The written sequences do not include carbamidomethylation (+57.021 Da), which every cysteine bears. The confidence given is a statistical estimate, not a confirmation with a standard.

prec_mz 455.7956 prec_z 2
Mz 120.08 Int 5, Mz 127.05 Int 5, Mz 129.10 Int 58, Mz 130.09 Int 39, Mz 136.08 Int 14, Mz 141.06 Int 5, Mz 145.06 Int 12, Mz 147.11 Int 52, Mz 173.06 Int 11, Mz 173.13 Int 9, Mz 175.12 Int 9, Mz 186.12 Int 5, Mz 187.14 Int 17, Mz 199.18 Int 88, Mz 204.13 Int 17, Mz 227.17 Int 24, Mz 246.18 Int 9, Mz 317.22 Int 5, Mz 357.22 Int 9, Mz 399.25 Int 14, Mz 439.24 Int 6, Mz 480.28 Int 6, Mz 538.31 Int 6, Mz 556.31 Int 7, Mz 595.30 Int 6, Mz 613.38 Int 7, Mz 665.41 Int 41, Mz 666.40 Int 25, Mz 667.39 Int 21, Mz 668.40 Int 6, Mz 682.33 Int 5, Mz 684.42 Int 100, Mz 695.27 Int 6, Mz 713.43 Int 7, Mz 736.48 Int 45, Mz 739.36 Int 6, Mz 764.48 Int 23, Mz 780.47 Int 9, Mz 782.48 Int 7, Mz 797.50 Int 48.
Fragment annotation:
y1: 147.11
y2: 246.18
y5: 613.38
y6: 684.42
y7: 797.50
y7 2+: 399.25
b2: 227.17
b6: 665.41
b7: 764.48
y1-H2O: 129.10
y1-NH3: 130.09
y6-NH3: 667.39
y7-NH3: 780.47
a2: 199.18
a7: 736.48
Best match: LLARPNVK
P(correct): 99%
Modifications: none
Calculated monoisotopic mass: 909.5760 Da
Mass error: +0.7 ppm
Share of listed intensity explained: 73%
From protein: Thiamine thiazole synthase, chloroplastic (THI1, Q38814)
Location: 173-180
Neutral mass: 909.577 Da
Order not fixed by the main ion series: R4-N6

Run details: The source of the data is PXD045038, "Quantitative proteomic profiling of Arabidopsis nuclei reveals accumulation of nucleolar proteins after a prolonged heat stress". Organism: Arabidopsis thaliana. Conditions of this sample: strain: Col-0; material: seedling nuclei; time: 15-day-old seedlings; medium: MS medium with 1% sucrose; extract: nuclear protein extract. Enzyme: trypsin. Data acquired on Q Exactive Plus.